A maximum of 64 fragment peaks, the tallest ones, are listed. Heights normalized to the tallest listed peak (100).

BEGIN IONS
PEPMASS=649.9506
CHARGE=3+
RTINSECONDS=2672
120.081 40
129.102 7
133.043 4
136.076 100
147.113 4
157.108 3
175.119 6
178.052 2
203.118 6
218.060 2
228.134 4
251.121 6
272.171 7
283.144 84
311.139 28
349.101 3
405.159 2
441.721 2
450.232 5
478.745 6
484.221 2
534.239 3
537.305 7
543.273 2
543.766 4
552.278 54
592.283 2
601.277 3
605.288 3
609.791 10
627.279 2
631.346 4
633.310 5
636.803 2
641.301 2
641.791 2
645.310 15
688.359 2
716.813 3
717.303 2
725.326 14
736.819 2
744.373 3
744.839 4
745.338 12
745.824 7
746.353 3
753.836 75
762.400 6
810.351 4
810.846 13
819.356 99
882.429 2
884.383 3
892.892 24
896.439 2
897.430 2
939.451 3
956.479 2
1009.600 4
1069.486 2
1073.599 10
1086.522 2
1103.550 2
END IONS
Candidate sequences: {"YFMGC[+57.0215]ADFGHGGGYRPR": "near certain"}
Modified residues: carbamidomethylation on C5
Calculated monoisotopic mass: 1946.8305 Da
Error: -0.2 ppm
Bonds covered: 12 of 16
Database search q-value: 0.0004
Termini: one end was not made by the enzyme
Explained peaks: {"Imm-F": 120.08, "Imm-C(cam)": 133.04, "Imm-Y": 136.08, "y1-18": 157.11, "y1": 175.12, "internal GC[+57.0215]": 218.06, "y2": 272.17, "a2": 283.14, "b2": 311.14, "internal MGC[+57.0215]": 349.10, "y8-17^2": 441.72, "y8^2": 450.23, "y9^2": 478.75, "y10-17^2": 543.77, "y10^2": 552.28, "y11-17^2": 601.28, "y11^2": 609.79, "y12^2": 645.31, "y6-17": 688.36, "y13-17^2": 716.81, "y13^2": 725.33, "y14^2": 753.84, "y7": 762.40, "y15-18^2": 810.35, "y15-17^2": 810.85, "y15^2": 819.36, "y8-17": 882.43, "y16-17^2": 884.38, "y16^2": 892.89, "y9-17": 939.45, "y9": 956.48, "y10-17": 1086.52, "y10": 1103.55}

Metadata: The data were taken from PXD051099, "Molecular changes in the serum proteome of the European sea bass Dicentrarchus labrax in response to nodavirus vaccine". The origin of the sample is Dicentrarchus labrax. Conditions of this sample: material: blood serum. Proteolytic enzyme: trypsin. The mass spectrometer used for acquisition was Orbitrap Exploris 480.